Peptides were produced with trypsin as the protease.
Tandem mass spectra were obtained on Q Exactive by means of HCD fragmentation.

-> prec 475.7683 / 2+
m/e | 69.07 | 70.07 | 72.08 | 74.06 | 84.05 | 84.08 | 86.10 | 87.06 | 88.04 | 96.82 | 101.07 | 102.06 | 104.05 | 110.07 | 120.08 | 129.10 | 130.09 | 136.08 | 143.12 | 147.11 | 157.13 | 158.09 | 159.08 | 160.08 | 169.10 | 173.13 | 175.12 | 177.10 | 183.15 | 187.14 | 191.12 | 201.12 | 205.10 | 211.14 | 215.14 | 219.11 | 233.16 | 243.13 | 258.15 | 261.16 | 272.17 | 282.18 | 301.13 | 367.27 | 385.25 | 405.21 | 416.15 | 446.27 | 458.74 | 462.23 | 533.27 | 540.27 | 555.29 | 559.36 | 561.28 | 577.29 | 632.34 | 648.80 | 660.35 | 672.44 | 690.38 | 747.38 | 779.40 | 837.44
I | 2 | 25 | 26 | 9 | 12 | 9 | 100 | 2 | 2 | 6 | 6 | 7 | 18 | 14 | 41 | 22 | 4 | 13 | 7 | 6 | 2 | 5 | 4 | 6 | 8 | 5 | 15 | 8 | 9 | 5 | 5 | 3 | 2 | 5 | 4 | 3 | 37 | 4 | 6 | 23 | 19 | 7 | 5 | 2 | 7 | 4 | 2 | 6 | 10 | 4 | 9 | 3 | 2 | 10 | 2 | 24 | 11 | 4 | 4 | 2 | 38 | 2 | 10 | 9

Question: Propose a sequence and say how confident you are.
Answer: IFLTATER
Estimated confidence: confident

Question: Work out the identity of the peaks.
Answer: [(74.06, "Imm-T"), (84.05, "Imm-E-H2O"), (86.10, "Imm-L/I"), (102.06, "Imm-E"), (120.08, "Imm-F"), (158.09, "y1-NH3+"), (175.12, "y1+"), (187.14, "int LT-CO"), (215.14, "int LT"), (233.16, "a2+"), (261.16, "b2+"), (405.21, "y3+"), (577.29, "y5+"), (690.38, "y6+"), (837.44, "y7+")]